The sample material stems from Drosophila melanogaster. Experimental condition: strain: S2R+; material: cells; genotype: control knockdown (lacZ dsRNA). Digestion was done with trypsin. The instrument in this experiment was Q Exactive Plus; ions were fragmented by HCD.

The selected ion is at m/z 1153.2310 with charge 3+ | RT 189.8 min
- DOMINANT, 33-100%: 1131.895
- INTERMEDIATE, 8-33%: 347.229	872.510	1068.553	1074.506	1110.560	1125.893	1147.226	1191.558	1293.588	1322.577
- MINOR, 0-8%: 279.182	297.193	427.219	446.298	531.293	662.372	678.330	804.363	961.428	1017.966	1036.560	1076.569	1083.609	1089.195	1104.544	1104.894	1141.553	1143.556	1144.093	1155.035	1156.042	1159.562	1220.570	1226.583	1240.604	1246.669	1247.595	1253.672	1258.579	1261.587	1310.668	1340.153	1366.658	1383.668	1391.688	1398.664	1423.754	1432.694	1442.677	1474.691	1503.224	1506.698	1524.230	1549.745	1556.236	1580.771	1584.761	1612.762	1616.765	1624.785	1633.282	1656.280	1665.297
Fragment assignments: b3-H2O+ 279.182; b3+ 297.193; y3+ 347.229; PISE internal 427.219; y4+ 446.298; b5+ 531.293; y6+ 662.372; b6+ 678.330; b13++ 804.363; y8+ 872.510; b16++ 961.428; b17++ 1017.966; y19-CH4SO++ 1036.560; y19++ 1068.553; b18++ 1074.506; y10+ 1076.569; y11-CH4SO+ 1083.609; parent-CH4SO+++ 1131.895; b10-CH4SO+ 1143.556; parent-H2O+++ 1147.226; b19++ 1156.042; b20++ 1191.558; y12-CH4SO+ 1246.669; b11-CH4SO+ 1258.579; b22++ 1293.588; y12+ 1310.668; b11+ 1322.577; y23++ 1340.153; b24++ 1398.664; y13+ 1423.754; b26++ 1506.698; b27++ 1556.236; y28-CH4SO++ 1584.761; b28++ 1612.762; y28++ 1616.765; y29-CH4SO++ 1633.282; b29++ 1656.280; y29++ 1665.297
Suggested sequence: KPASFM[+15.9949]TSIC[+125.0477]DERGQELIYAGM[+15.9949]PISEVLSK (very strong)
Modifications: oxidation on M6, N-ethylmaleimide on C10 and oxidation on M22 | Molecular formula: C150H241N37O50S3 | Theoretical neutral mass: 3456.6615 Da | Matched intensity: 76% | Cleavages seen: 19 of 29 | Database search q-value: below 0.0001 | Precursor neutral mass: 3456.671 Da | Order not fixed by the main ion series: S4-F5, S8-D11, E12-R13, G14-E16, G21-M22, P23-I24, S25-E26